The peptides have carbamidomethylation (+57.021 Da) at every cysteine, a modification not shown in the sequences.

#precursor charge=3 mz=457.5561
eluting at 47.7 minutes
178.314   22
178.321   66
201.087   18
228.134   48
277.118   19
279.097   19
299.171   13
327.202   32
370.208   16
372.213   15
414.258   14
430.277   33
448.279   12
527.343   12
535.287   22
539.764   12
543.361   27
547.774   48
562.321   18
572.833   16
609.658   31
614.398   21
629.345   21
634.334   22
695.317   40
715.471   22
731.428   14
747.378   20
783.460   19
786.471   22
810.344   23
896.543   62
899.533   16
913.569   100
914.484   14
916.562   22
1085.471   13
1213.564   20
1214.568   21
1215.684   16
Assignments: 547.774 y9++, 562.321 z4, 539.764 z9++, 277.118 b2, 535.287 c5, 695.317 c6, 810.344 c7, 1085.471 c9, 1213.564 c10, 1214.568 c10 isotope
Best candidate: FEALGCDFQKR
Assignment confidence: 99%
Close rivals: none in contention
Elemental formula: C60H91N17O18S
Calculated monoisotopic mass: 1369.6449 Da
Matched intensity: 23%
Backbone bonds with an ion: 6 of 10
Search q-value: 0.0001
Order not fixed by the main ion series: F1-E2, A3-G5, F8-Q9

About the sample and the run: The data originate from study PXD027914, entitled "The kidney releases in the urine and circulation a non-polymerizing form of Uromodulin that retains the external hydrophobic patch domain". Conditions of this sample: organism: Homo sapiens; method: Orbitrap Fusion Lumos, trypsin digest, EThcD. The digestion used trypsin. Ions fragmented via EThcD.